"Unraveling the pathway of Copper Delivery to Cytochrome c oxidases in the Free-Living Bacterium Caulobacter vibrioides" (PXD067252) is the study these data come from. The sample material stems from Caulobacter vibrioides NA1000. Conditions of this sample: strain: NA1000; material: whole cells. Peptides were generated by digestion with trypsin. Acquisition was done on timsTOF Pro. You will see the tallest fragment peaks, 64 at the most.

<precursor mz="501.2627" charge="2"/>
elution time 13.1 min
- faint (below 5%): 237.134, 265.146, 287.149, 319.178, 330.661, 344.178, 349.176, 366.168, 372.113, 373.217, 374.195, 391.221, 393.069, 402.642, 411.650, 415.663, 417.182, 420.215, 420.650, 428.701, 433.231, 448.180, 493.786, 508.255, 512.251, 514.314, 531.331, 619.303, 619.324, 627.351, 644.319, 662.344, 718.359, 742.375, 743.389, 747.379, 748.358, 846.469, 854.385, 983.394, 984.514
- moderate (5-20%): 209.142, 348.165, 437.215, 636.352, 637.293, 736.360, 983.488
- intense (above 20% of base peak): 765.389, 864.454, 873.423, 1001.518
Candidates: {"HVEFREGK": "high, 90%"}
Elemental formula: C44H68N14O13
Error: +1.8 ppm
Bond coverage: 3 of 7
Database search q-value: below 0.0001
Order not fixed by the main ion series: F4-K8
What each peak is: 636.35 y5, 765.39 y6, 864.45 y7, 237.13 b2, 619.32 y5-NH3, 747.38 y6-H2O, 748.36 y6-NH3, 374.20 y6-H2O++, 348.17 b3-H2O, 209.14 a2, 1001.52 parent